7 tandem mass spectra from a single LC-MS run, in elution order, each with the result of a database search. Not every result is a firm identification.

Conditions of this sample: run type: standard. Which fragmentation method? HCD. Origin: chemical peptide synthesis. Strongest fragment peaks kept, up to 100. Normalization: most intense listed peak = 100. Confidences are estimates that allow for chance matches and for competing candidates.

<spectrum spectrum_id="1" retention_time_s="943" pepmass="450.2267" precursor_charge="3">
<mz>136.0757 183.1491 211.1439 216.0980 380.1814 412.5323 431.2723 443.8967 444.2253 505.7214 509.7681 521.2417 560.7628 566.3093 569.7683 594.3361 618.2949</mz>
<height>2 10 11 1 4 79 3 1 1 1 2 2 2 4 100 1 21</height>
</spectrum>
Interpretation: IPPGEC(cam)TYAGRK 0.90
Peak identities: 431.2723 = y4, 594.3361 = y5, 521.2417 = y9++, 569.7683 = y10++, 380.1814 = y10+++, 618.2949 = y11++, 412.5323 = y11+++, 211.1439 = b2, 560.7628 = y10-H2O++, 183.1491 = a2, 444.2253 = precursor-H2O+++, 136.0757 = Y immonium

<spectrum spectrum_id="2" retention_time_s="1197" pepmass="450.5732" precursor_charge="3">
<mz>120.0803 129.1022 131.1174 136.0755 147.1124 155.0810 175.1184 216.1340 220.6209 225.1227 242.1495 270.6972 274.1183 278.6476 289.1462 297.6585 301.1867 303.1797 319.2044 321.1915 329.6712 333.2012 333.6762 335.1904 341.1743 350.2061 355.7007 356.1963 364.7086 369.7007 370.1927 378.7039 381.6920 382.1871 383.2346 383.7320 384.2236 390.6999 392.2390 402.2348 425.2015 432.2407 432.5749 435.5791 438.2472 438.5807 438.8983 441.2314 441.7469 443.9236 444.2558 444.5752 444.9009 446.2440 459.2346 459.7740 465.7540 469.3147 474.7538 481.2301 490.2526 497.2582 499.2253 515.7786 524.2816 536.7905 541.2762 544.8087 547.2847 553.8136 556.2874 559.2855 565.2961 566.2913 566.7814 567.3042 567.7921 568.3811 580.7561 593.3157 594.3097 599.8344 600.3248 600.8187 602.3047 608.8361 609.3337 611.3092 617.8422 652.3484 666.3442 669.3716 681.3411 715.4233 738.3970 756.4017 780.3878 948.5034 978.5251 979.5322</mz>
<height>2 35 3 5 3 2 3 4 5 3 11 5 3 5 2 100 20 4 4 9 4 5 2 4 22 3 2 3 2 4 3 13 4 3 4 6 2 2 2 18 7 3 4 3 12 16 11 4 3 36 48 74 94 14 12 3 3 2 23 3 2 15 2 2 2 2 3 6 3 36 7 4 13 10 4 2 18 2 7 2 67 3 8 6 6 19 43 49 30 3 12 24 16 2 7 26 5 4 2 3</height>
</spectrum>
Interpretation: KSWGPLSPGHQR 0.99
Peak identities: 175.1184 = y1, 303.1797 = y2, 220.6209 = y3++, 497.2582 = y4, 594.3097 = y5, 297.6585 = y5++, 681.3411 = y6, 341.1743 = y6++, 446.2440 = y8++, 948.5034 = y9, 474.7538 = y9++, 567.7921 = y10++, 611.3092 = y11++, 216.1340 = b2, 459.2346 = b4, 556.2874 = b5, 278.6476 = b5++, 669.3716 = b6, 335.1904 = b6++, 756.4017 = b7, 378.7039 = b7++, 289.1462 = y5-NH3++, 559.2855 = y10-NH3++, 602.3047 = y11-H2O++, 652.3484 = b6-NH3, 738.3970 = b7-H2O, 369.7007 = b7-H2O++, 370.1927 = b7-NH3++, 444.5752 = precursor-H2O+++, 444.9009 = precursor-NH3+++, 155.0810 = internal-GP, 274.1183 = internal-SW
Probable co-eluting peptide: IQKVVNTYTPGK (3+, m/z 449.93): 147.1124 = y1, 242.1495 = b2, 301.1867 = y3, 402.2348 = y4, 469.3147 = b4, 565.2961 = y5, 568.3811 = b5, 666.3442 = y6, 780.3878 = y7, 978.5251 = y9

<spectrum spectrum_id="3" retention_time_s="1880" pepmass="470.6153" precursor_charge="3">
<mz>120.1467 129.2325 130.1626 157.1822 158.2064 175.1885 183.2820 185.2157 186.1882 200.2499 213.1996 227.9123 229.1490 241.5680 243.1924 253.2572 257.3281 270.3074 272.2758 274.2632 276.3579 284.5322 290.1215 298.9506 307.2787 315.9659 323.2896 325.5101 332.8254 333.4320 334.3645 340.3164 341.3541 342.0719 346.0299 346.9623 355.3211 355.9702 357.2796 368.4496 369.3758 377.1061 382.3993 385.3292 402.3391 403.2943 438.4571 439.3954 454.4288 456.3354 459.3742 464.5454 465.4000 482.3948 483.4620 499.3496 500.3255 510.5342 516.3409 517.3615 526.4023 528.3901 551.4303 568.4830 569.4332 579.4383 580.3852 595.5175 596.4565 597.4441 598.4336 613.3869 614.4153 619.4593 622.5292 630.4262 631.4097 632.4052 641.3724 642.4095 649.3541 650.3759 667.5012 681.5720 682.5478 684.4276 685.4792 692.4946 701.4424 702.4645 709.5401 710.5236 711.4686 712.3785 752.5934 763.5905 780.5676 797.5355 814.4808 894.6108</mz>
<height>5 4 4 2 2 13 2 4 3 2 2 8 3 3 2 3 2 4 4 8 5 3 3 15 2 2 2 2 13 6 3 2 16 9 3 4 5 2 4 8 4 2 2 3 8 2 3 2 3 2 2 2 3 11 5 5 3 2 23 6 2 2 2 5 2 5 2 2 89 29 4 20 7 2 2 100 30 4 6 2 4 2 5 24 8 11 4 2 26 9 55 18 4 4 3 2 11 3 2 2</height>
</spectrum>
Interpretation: LRVLNLANNQVR 0.60
Peak identities: -

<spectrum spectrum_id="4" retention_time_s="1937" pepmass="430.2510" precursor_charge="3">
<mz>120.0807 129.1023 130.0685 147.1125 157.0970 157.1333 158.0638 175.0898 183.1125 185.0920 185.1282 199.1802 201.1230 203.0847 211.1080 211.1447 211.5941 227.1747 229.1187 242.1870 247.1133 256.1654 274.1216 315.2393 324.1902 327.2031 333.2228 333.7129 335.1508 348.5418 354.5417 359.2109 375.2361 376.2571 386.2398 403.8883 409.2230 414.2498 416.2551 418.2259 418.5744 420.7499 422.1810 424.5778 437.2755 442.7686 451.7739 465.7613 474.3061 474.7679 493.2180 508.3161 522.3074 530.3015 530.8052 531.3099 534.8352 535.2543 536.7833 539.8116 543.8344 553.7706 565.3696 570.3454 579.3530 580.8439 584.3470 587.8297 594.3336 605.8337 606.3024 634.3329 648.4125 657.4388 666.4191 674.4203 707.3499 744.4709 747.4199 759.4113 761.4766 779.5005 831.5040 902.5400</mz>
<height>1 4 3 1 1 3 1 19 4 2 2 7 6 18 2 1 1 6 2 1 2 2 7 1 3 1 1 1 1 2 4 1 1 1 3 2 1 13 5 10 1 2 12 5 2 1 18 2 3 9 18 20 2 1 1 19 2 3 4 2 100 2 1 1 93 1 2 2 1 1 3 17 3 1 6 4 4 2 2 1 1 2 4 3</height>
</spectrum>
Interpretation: MAALASSLIRQK 0.99
Peak identities: 147.1125 = y1, 657.4388 = y5, 744.4709 = y6, 831.5040 = y7, 416.2551 = y7++, 902.5400 = y8, 451.7739 = y8++, 508.3161 = y9++, 543.8344 = y10++, 579.3530 = y11++, 203.0847 = b2, 274.1216 = b3, 129.1023 = y1-H2O, 414.2498 = y3-NH3, 442.7686 = y8-H2O++, 570.3454 = y11-H2O++, 175.0898 = a2, 424.5778 = precursor-NH3+++, 157.1333 = internal-AL-CO, 183.1125 = internal-SL-H2O, 185.1282 = internal-AL, 199.1802 = internal-LI-CO, 201.1230 = internal-SL, 227.1747 = internal-LI, 256.1654 = internal-AAL, 327.2031 = internal-AALA

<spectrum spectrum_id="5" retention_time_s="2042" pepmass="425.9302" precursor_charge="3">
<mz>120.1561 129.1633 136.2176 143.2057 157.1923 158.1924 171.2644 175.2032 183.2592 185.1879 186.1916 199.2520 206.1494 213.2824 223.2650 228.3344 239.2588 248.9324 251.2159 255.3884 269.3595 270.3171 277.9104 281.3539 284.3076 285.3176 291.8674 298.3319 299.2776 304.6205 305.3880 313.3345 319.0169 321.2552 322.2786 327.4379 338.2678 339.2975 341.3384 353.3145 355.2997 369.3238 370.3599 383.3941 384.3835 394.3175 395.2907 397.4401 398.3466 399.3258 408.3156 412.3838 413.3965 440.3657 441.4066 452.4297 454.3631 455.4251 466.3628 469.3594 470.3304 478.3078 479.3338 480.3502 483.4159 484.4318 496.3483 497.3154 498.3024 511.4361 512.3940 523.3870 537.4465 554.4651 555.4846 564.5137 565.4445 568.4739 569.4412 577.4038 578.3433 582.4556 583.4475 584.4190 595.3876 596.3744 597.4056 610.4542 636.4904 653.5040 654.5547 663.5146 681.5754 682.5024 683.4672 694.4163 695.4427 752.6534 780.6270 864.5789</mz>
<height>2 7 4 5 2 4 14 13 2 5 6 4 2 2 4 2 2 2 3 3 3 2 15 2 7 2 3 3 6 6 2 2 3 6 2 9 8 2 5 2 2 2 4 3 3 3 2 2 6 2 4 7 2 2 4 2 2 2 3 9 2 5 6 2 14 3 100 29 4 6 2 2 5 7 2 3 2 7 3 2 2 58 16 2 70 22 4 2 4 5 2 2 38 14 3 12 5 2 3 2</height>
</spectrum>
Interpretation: LGKLAVVVASYR 0.60
Peak identities: -

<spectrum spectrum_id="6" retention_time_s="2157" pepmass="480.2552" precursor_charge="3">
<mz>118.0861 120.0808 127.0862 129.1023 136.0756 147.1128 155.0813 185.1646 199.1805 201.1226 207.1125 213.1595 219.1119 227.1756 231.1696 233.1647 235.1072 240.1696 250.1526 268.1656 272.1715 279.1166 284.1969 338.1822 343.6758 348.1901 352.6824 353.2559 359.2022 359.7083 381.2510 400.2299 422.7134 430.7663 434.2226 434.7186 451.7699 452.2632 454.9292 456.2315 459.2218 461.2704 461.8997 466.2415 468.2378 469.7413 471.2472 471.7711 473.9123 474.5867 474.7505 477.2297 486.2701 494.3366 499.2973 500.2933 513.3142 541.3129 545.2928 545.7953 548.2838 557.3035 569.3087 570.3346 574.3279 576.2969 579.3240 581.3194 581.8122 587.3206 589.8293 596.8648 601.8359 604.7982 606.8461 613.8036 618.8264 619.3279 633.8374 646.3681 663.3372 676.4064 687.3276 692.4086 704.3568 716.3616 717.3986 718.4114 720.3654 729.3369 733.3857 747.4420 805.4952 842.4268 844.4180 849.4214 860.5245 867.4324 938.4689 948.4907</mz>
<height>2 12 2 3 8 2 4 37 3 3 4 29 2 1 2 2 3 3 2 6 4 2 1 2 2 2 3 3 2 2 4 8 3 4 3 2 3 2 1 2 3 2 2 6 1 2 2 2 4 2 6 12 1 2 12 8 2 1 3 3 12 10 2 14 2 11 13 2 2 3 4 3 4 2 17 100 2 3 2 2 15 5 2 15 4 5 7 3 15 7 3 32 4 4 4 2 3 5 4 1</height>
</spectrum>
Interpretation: LVMFVQTEMRGK 0.99
Peak identities: 147.1128 = y1, 849.4214 = y7, 474.7505 = y8++, 548.2838 = y9++, 613.8036 = y10++, 663.3372 = y11++, 213.1595 = b2, 948.4907 = b8, 129.1023 = y1-H2O, 466.2415 = y8-NH3++, 604.7982 = y10-H2O++, 185.1646 = a2, 120.0808 = F immonium

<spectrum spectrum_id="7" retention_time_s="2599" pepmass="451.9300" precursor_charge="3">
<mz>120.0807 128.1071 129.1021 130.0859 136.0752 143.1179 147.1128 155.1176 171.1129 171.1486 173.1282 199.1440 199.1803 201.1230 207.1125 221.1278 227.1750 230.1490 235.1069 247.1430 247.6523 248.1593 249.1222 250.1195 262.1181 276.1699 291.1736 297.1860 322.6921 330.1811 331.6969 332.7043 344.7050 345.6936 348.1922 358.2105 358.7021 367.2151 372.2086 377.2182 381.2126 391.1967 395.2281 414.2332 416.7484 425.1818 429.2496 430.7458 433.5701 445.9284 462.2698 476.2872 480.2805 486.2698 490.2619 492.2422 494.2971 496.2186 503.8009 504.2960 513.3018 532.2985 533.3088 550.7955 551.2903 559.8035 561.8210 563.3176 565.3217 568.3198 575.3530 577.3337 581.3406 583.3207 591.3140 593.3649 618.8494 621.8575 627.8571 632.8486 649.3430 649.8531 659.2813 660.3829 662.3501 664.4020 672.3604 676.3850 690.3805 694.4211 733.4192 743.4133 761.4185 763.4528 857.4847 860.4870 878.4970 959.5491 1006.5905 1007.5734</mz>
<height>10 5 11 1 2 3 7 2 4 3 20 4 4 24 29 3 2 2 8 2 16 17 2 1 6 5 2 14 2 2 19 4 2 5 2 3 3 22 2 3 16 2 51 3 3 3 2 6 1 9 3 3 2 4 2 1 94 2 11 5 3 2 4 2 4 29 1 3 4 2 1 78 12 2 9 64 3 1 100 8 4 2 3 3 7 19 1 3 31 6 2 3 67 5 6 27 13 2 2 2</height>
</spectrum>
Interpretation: VTFKDVAVVFTK 0.99
Peak identities: 147.1128 = y1, 248.1593 = y2, 395.2281 = y3, 494.2971 = y4, 247.6523 = y4++, 593.3649 = y5, 297.1860 = y5++, 664.4020 = y6, 332.7043 = y6++, 878.4970 = y8, 1006.5905 = y9, 503.8009 = y9++, 577.3337 = y10++, 627.8571 = y11++, 201.1230 = b2, 348.1922 = b3, 476.2872 = b4, 591.3140 = b5, 690.3805 = b6, 345.6936 = b6++, 761.4185 = b7, 381.2126 = b7++, 860.4870 = b8, 430.7458 = b8++, 959.5491 = b9, 480.2805 = b9++, 129.1021 = y1-H2O, 130.0859 = y1-NH3, 230.1490 = y2-H2O, 377.2182 = y3-H2O, 575.3530 = y5-H2O, 618.8494 = y11-H2O++, 330.1811 = b3-H2O, 743.4133 = b7-H2O, 372.2086 = b7-H2O++, 173.1282 = a2, 563.3176 = a5, 733.4192 = a7, 445.9284 = precursor-H2O+++, 143.1179 = internal-VA-CO, 171.1129 = internal-VA, 171.1486 = internal-VV-CO, 199.1440 = internal-VV, 221.1278 = internal-TF-CO, 247.1430 = internal-VF, 249.1222 = internal-TF, 276.1699 = internal-FK, 391.1967 = internal-FKD, 414.2332 = internal-KDVA, 490.2619 = internal-FKDV, 492.2422 = internal-TFKD, 120.0807 = F immonium